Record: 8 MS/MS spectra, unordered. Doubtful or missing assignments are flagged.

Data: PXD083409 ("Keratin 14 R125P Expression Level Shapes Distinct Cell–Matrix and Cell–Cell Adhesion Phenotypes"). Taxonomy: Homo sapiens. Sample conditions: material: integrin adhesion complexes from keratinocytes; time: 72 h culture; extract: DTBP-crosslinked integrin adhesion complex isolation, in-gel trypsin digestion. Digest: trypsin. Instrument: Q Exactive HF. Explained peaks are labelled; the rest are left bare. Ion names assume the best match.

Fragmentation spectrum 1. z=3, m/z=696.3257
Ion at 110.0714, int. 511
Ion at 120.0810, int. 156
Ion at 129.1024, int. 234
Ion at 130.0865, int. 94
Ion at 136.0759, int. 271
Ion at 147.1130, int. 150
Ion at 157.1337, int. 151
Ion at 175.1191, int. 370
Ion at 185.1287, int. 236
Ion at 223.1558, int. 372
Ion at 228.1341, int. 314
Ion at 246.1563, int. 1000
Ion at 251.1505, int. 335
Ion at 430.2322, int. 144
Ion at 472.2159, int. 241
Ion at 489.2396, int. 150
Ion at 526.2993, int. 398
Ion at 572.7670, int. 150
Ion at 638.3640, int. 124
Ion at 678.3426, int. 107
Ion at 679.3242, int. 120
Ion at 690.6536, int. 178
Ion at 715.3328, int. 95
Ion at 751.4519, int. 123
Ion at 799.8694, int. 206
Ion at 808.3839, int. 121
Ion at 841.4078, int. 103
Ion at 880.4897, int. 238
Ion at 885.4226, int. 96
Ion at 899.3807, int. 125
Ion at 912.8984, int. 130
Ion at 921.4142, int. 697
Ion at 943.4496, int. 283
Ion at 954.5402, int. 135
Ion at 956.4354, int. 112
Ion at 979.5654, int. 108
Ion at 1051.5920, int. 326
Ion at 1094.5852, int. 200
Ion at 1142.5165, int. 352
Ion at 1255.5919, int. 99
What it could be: no reliable match

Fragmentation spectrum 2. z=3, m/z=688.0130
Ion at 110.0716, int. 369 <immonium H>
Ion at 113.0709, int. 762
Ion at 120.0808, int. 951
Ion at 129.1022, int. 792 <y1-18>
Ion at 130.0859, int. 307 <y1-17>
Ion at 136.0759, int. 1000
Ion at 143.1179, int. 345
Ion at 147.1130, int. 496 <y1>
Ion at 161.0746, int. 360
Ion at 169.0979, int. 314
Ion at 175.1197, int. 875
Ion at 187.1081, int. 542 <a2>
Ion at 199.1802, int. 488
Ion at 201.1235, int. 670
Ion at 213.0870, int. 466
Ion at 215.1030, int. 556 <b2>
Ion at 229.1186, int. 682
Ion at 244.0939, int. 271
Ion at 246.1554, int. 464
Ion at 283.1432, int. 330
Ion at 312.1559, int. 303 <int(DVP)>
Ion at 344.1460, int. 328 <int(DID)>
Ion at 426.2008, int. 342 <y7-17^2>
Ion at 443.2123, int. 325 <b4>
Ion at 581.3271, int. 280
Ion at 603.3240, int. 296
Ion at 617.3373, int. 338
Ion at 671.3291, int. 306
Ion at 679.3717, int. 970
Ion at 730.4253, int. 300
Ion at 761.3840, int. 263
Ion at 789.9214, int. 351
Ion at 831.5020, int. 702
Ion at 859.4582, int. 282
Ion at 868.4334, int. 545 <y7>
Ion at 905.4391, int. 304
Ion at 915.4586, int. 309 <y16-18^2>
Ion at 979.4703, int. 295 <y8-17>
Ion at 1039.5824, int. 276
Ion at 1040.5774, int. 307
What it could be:
- VDIDVPDVNVQGPDW(+15.99)HLK 30%
- something unlisted 70%

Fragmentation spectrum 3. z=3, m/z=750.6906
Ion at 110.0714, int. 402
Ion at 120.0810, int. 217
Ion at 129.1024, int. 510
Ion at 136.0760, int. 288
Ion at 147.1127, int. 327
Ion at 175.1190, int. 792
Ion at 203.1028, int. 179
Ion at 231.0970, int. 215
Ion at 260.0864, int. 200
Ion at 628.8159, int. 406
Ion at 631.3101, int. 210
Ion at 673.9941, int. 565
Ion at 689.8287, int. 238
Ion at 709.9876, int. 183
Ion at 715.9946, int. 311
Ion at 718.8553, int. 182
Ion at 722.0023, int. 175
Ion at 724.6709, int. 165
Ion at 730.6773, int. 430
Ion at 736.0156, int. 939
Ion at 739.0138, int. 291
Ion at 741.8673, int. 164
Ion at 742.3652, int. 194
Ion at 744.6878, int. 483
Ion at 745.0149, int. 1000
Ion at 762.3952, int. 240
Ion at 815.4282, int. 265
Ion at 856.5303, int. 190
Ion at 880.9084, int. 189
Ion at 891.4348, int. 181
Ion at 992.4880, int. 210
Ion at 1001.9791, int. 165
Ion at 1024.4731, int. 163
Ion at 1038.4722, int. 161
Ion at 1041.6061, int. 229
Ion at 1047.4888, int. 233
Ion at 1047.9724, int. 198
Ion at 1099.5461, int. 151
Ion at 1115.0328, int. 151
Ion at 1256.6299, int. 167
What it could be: unidentified

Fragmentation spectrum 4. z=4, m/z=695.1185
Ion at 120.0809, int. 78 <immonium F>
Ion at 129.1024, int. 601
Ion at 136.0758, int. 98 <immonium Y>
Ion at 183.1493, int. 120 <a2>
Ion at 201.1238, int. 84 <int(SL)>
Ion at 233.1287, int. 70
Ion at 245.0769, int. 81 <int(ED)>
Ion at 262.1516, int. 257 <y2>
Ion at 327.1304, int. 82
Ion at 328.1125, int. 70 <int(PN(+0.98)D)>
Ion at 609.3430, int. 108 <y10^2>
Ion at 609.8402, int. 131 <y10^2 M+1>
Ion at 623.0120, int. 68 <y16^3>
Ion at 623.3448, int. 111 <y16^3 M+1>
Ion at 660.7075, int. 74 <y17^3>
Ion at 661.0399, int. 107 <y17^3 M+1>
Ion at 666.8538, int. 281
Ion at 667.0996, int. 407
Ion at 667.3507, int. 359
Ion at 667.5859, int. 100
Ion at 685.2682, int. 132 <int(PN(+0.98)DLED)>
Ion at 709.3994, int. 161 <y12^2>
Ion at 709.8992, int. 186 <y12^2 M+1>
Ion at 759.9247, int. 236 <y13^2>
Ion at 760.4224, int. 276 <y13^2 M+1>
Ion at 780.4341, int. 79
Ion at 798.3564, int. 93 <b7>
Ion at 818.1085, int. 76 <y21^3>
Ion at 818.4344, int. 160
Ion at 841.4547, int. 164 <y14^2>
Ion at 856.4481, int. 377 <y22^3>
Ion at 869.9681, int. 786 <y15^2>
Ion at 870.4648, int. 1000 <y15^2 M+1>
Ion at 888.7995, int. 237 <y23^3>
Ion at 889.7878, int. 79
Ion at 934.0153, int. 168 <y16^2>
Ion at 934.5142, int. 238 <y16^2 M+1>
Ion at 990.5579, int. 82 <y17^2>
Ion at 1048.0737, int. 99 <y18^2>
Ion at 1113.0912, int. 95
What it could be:
- LPN(+0.98)DLEDLKGYTSLSLFLQRPNSR 85%
- something unlisted 15%
Molecular formula: C123H197N33O40 | Theoretical neutral mass: 2776.4396 Da

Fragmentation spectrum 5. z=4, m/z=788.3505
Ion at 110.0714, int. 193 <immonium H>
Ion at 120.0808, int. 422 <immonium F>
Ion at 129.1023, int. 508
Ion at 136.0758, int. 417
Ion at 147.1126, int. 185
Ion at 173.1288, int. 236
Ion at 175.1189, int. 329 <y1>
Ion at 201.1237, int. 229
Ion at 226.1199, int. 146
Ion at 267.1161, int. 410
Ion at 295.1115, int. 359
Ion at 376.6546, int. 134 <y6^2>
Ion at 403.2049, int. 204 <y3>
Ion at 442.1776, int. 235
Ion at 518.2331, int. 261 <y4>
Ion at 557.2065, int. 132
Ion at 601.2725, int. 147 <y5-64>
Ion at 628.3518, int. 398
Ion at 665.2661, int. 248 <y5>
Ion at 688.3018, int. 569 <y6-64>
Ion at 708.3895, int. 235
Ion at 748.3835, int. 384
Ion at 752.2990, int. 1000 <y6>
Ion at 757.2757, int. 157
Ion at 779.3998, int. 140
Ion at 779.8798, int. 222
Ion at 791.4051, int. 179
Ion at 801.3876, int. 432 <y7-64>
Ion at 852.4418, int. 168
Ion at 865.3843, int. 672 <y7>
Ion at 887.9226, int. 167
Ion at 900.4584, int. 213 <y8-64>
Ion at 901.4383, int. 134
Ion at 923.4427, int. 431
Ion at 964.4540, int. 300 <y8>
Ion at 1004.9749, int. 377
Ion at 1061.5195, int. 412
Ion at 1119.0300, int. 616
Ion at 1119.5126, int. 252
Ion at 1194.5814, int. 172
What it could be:
- MFFDAELSQM(+31.99)QTHVSDTSVVLSM(+15.99)DNNR 20%
- M(+31.99)FFDAELSQMQTHVSDTSVVLSM(+15.99)DNNR 15%
- something unlisted 65%

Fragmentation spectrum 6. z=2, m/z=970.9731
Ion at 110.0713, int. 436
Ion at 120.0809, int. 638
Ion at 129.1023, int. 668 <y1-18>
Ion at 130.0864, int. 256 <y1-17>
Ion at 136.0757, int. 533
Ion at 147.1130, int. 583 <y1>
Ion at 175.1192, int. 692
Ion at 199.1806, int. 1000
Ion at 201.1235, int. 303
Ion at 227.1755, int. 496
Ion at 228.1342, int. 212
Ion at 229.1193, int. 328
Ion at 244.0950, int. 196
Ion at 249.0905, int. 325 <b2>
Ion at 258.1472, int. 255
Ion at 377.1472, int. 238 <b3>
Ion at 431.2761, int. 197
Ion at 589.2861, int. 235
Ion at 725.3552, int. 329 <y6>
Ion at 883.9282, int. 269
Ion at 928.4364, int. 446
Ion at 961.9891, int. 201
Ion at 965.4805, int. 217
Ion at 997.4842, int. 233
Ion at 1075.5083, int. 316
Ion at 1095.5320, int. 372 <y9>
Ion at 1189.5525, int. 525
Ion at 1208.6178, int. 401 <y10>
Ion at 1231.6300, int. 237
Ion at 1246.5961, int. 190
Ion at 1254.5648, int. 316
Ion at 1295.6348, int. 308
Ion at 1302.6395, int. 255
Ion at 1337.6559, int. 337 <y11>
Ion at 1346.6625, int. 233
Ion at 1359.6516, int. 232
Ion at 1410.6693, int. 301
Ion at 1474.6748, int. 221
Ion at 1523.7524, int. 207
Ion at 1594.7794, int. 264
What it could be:
- TM(+15.99)QNLEIELQSQLSM(+31.99)K 35%
- something unlisted 65%

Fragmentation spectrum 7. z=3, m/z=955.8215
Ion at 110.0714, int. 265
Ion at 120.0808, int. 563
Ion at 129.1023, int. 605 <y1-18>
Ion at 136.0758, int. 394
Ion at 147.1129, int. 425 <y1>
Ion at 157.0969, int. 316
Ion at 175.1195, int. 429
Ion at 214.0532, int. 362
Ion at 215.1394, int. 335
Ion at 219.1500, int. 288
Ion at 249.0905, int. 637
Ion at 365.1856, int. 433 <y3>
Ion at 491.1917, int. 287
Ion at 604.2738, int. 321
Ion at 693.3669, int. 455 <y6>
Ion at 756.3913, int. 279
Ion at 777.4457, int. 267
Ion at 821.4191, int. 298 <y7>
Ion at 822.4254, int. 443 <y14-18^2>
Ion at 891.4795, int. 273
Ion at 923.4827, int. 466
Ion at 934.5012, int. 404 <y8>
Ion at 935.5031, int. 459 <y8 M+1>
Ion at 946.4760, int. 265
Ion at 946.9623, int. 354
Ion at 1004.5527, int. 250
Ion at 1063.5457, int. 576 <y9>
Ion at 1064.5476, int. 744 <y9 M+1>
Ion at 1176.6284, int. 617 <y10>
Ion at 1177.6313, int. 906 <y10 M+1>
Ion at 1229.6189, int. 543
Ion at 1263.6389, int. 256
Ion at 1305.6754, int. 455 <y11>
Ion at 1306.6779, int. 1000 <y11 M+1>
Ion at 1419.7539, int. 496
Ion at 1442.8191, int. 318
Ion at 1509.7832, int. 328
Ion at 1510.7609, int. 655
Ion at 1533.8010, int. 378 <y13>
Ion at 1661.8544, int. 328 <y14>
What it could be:
- SEISELRRTMQN(+0.98)LEIELQSQLSMK isolated at M+1 55%
- SEISELRRTMQ(+0.98)NLEIELQSQLSMK isolated at M+1 30%

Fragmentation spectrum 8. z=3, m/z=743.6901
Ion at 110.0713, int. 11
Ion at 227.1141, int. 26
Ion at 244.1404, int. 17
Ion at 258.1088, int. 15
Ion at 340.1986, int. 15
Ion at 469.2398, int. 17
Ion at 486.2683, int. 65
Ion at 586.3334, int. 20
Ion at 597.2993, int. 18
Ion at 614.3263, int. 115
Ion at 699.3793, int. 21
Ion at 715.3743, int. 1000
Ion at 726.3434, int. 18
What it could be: unidentified